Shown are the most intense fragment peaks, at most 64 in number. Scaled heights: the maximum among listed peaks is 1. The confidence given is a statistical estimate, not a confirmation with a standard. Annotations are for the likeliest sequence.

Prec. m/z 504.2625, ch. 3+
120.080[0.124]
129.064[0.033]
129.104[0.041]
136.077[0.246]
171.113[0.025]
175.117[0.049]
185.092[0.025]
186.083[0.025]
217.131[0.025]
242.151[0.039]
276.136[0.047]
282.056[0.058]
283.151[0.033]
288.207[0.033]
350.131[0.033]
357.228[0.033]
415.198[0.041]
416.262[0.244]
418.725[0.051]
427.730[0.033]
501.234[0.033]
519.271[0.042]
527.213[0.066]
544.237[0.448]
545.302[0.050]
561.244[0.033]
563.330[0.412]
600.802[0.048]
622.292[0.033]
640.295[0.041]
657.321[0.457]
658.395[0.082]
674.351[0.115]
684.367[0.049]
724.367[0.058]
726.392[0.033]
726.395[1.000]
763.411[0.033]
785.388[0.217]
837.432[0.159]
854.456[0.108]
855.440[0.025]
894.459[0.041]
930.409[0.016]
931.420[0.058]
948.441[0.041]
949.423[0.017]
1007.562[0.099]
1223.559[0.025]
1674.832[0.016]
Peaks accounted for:
175.12 y1
288.21 y2
416.26 y3
563.33 y4
726.39 y5
854.46 y6
427.73 y6++
415.20 b4
544.24 b5
657.32 b6
785.39 b7
948.44 b8
1223.56 b10
837.43 y6-NH3
527.21 b5-NH3
640.30 b6-NH3
931.42 b8-NH3
242.15 LQ internal
276.14 FQ internal
120.08 imm F
136.08 imm Y
Match: KNGDELQYFQIR
How sure: high
Other possibilities: none
Chemical formula: C67H103N19O21; Error: +5.3 ppm; Cleavages seen: 8 of 11; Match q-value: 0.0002; Precursor neutral mass: 1509.766 Da; Residues whose order the peaks leave open: K1-D4

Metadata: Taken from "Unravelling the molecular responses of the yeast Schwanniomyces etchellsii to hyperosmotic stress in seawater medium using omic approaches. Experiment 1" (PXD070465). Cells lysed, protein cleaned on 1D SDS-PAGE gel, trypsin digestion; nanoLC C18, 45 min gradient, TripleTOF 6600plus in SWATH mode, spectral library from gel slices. Enzyme: trypsin. Mass spectrometer: TripleTOF 6600+.